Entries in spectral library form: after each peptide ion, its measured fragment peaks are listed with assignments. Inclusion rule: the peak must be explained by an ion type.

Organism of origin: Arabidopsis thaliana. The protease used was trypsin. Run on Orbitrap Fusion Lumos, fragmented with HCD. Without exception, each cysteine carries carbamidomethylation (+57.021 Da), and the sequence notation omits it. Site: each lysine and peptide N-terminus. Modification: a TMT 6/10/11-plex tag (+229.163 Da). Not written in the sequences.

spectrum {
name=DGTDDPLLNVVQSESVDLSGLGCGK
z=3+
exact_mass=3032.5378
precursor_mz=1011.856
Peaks
186.124, 4% internal NV-CO
199.071, 4% internal TD-H2O
199.144, 5% internal VV
214.119, 7% internal NV
216.098, 7% internal QS
217.082, 4% internal TD
228.134, 19% internal LN
230.170, 15% whole tag
302.135, 4% internal SVD
315.168, 5% internal VQS
327.203, 4% internal LNV
345.198, 5% b1
376.276, 10% y1
433.298, 27% y2
438.271, 5% internal PLLN
593.329, 24% y3
618.294, 19% b4
650.351, 91% y4
715.312, 8% b5-H2O
733.322, 100% b5
763.436, 18% y5
820.457, 55% y6
830.374, 11% b6
889.481, 5% y7-H2O
907.488, 59% y7
915.461, 12% a7
943.459, 94% b7
1020.573, 20% y8
1028.548, 6% a8
1056.542, 45% b8
1135.600, 36% y9
1170.585, 45% b9
1234.663, 9% y10
1269.653, 38% b10
1321.700, 16% y11
1368.722, 27% b11
1496.777, 8% b12
1537.780, 9% y13
}
Conf.: 99%

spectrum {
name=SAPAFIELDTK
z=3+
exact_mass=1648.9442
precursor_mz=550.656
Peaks
120.081, 30% imm F
215.139, 6% internal IE-CO
230.170, 42% whole tag
243.134, 6% internal IE
376.276, 48% y1
388.240, 15% b2
477.324, 44% y2
528.334, 6% a4
556.330, 46% b4
574.341, 12% y3-H2O
592.351, 48% y3
675.400, 14% a5
687.423, 6% y4-H2O
703.398, 100% b5
705.434, 23% y4
788.484, 3% a6
816.476, 18% b6
834.477, 18% y5
945.525, 19% b7
}
Conf.: 99%

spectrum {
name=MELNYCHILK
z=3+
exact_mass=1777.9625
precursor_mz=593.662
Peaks
110.071, 51% imm H
133.043, 11% imm C(cam)
136.076, 35% imm Y
223.155, 6% internal HI-CO
230.170, 15% whole tag
251.150, 6% internal HI
298.097, 4% internal CH
361.211, 3% b1
370.255, 15% y4 2+
376.276, 55% y1
450.271, 4% y5 2+
489.360, 100% y2
490.254, 16% b2
589.271, 17% b7 2+
602.444, 52% y3
603.337, 18% b3
645.813, 3% b8 2+
717.381, 56% b4
739.503, 21% y4
852.449, 10% a5
880.444, 33% b5
899.534, 5% y5
1012.478, 16% a6
1040.474, 49% b6
1177.536, 3% b7
}
Conf.: 99%